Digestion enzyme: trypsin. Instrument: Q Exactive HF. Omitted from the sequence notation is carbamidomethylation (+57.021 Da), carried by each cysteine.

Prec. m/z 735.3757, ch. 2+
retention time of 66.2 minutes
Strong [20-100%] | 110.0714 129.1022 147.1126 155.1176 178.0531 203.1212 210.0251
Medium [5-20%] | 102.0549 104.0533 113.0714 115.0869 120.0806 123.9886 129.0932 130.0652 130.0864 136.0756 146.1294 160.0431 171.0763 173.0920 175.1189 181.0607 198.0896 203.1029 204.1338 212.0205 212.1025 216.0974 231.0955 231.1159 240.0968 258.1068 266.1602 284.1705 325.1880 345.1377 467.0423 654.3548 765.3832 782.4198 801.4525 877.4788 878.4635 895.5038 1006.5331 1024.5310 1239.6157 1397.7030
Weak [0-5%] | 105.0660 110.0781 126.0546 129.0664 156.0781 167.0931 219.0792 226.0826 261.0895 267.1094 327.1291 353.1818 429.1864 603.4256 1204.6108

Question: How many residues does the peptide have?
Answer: Number of residues: 12.

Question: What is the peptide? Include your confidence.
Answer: VMSQEIQEQLHK
Conf.: 99%
Lower-ranked matches: n/a

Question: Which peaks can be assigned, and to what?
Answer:
y1 147.1126
y2 284.1705
y5 654.3548
y6 782.4198
y7 895.5038
y8 1024.5310
y10 1239.6157
b2 231.1159
y1-H2O 129.1022
y1-NH3 130.0864
y2-H2O 266.1602
y6-NH3 765.3832
y7-H2O 877.4788
y7-NH3 878.4635
y8-H2O 1006.5331
b4-NH3 429.1864
a2 203.1212
internal SQE-H2O 327.1291
internal SQE 345.1377
imm. E 102.0549
imm. M 104.0533
imm. H 110.0714

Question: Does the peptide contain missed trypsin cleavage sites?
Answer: Count: 0.

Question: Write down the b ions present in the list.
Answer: b2.

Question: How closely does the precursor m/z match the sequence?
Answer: The m/z calculates to 735.3745, so the error is +1.7 ppm.

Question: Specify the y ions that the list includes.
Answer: y1, y2, y5, y6, y7, y8 and y10.